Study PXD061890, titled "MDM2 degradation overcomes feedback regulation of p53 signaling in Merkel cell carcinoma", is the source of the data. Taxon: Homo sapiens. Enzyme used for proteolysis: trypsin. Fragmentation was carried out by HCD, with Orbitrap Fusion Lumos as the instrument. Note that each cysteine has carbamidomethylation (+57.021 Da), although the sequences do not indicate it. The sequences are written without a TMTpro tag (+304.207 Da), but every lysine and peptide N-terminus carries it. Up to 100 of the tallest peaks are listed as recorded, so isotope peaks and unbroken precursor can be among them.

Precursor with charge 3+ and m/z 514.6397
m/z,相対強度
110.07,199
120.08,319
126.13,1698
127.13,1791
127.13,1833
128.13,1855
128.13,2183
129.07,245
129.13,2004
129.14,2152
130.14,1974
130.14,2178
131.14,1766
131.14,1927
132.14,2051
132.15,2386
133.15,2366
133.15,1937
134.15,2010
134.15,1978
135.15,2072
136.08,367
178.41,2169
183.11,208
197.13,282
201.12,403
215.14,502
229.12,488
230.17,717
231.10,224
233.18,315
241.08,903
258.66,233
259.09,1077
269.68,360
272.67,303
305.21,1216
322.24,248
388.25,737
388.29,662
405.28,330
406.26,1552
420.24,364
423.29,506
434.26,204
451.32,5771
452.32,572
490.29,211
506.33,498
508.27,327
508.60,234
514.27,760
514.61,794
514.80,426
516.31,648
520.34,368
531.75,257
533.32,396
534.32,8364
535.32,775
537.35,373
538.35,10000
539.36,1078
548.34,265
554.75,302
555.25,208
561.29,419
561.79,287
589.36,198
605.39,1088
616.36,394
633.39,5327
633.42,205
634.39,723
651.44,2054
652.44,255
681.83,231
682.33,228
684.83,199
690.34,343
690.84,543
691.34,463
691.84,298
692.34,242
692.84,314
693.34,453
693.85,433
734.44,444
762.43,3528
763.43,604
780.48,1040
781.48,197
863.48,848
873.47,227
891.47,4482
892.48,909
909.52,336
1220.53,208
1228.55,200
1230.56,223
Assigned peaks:
y1: 451.32
y2: 538.35
y2++: 269.68
y3: 651.44
y4: 780.48
y5: 909.52
b1: 406.26
b2: 534.32
b3: 633.39
b4: 762.43
b5: 891.47
y2-H2O: 520.34
y3-H2O: 633.42
b2-H2O: 516.31
b3-NH3: 616.36
b5-H2O: 873.47
a2: 506.33
a3: 605.39
a4: 734.44
a5: 863.48
int. LS-H2O: 183.11
int. LS: 201.12
int. VE: 229.12
int. EE-CO: 231.10
int. EE-H2O: 241.08
int. EE: 259.09
cleaved tag: 305.21
reporter: 126.13
reporter: 127.13
reporter: 127.13
reporter: 128.13
reporter: 128.13
reporter: 129.13
reporter: 129.14
reporter: 130.14
reporter: 130.14
reporter: 131.14
reporter: 131.14
reporter: 132.14
reporter: 132.15
reporter: 133.15
reporter: 133.15
reporter: 134.15
reporter: 134.15
reporter: 135.15
y1 13C: 452.32
b2 13C: 535.32
y2 13C: 539.36
b3 13C: 634.39
y3 13C: 652.44
b4 13C: 763.43
y4 13C: 781.48
b5 13C: 892.48
Shortlist:
#1 TQVEELSK (secure, 99%)
Calculated mass: 1540.8958 Da
Precursor mass error: +1.0 ppm
Matched intensity: 83%
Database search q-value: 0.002
Protein: Angiogenic factor with G patch and FHA domains 1 (AGGF1, Q8N302)
Organism: Homo sapiens
Precursor neutral mass: 1540.897 Da
Residues whose order the peaks leave open: none